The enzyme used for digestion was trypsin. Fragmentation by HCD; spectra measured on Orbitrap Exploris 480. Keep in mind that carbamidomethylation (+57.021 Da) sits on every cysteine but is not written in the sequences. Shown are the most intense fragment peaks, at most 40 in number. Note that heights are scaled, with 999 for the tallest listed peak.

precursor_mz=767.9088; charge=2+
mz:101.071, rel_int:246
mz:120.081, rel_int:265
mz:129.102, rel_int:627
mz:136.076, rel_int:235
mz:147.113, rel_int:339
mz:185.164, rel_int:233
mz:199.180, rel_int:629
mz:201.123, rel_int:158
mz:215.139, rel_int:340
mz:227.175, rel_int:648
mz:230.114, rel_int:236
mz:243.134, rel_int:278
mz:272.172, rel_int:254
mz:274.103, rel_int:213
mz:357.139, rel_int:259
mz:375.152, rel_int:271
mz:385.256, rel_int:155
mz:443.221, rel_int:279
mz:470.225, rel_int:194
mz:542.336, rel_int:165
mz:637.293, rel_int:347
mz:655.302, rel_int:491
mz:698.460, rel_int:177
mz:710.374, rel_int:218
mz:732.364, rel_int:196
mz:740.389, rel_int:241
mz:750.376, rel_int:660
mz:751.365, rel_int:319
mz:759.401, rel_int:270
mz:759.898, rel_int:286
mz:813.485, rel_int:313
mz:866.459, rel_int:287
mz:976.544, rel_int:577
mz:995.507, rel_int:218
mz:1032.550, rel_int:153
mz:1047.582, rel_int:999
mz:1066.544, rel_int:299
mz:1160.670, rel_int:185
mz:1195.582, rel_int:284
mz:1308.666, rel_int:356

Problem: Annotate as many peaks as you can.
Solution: 272.172 y2, 385.256 y3, 698.460 y6, 813.485 y7, 976.544 y8, 1047.582 y9, 1160.670 y10, 274.103 b3, 375.152 b4, 357.139 b4-H2O, 470.225 b5-H2O, 759.401 precursor-NH3++, 136.076 Imm-Y, 759.898 precursor-NH3++ M+1

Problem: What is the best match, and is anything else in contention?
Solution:
1. TGDTIAYDTLVLPR (prob. 0.99)

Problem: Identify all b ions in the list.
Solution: b3 and b4.

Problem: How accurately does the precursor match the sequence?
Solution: Calculated m/z: 767.9092; error: -0.5 ppm.

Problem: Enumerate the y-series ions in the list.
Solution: y2, y3, y6, y7, y8, y9 and y10.

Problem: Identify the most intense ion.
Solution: m/z 1047.582, ion y9, the last 9 residues (AYDTLVLPR), charge 1+.